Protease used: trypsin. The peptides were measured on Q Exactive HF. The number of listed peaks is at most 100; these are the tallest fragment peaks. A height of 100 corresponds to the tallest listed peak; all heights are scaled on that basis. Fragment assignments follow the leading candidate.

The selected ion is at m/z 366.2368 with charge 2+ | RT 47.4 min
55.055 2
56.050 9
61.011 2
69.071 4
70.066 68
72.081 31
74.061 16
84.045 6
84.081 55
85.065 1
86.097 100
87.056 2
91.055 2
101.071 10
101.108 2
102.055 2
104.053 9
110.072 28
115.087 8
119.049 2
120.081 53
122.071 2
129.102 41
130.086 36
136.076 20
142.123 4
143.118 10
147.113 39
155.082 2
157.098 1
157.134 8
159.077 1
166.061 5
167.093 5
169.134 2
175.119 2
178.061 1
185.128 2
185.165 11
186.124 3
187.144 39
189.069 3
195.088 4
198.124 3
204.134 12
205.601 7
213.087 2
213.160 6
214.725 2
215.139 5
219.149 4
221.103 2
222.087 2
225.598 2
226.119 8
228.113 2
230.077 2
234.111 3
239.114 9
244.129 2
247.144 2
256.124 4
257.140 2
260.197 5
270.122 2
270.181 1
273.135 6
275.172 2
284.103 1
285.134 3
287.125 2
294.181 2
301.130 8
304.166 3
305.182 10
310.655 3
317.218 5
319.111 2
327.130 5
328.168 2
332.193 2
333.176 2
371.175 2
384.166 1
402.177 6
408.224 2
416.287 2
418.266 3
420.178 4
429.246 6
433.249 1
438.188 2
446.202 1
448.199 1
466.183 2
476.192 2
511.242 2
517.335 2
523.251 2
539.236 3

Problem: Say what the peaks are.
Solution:
86.10 → imm L/I
84.08 → imm K-NH3
129.10 → y1-H2O
187.14 → a2
147.11 → y1
130.09 → y1-NH3
72.08 → imm V
74.06 → a1
204.13 → y2
305.18 → y3
215.14 → b2
418.27 → y4
186.12 → y2-H2O
517.34 → y5
101.11 → imm K

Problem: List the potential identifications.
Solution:
1. TIVLTGK - 0.95

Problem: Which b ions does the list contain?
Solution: b2.

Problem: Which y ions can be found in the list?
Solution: y1, y2, y3, y4 and y5.